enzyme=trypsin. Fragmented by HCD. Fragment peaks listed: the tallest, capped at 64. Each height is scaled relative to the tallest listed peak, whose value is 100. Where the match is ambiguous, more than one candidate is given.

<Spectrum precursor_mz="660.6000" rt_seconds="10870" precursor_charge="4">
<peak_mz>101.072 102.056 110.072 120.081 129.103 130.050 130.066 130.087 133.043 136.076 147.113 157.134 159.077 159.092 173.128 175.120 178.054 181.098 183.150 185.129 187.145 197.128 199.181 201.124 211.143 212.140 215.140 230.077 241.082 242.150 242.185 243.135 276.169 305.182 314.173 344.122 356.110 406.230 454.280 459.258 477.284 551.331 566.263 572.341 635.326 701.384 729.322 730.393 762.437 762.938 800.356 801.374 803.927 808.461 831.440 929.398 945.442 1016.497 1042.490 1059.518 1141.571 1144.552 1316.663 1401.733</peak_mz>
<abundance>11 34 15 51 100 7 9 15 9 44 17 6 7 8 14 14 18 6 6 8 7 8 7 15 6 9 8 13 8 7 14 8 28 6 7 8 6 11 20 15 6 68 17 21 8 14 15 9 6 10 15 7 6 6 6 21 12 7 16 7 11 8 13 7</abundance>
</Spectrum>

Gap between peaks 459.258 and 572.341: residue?
Peak-to-peak difference 113.083; matches leucine or isoleucine (L/I), residue mass 113.084.

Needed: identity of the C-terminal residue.
Lysine, K.

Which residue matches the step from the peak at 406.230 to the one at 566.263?
Taking the difference yields 160.033, in agreement with cysteine (C) with carbamidomethylation, residue mass 160.031.

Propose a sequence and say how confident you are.
1. KSTAALEEDAQILKVIEAYC(+57.02)TSAK - probable

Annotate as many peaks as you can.
m/z 101.072: immonium Q
m/z 102.056: immonium E
m/z 129.103: y1-H2O
m/z 130.087: y1-NH3
m/z 133.043: immonium C(cam)
m/z 136.076: immonium Y
m/z 147.113: y1
m/z 159.092: b3++
m/z 201.124: y2-NH3
m/z 305.182: y3
m/z 314.173: int. ALE
m/z 406.230: y4
m/z 459.258: b5
m/z 566.263: y5
m/z 572.341: b6
m/z 635.326: y11++
m/z 701.384: b7
m/z 729.322: y6
m/z 800.356: y7
m/z 803.927: y14-NH3++
m/z 929.398: y8
m/z 945.442: b9
m/z 1016.497: b10
m/z 1042.490: y9
m/z 1141.571: y10
m/z 1144.552: b11

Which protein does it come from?
Rho guanine nucleotide exchange factor 7 (ARHGEF7, Q14155), residues 702 to 725.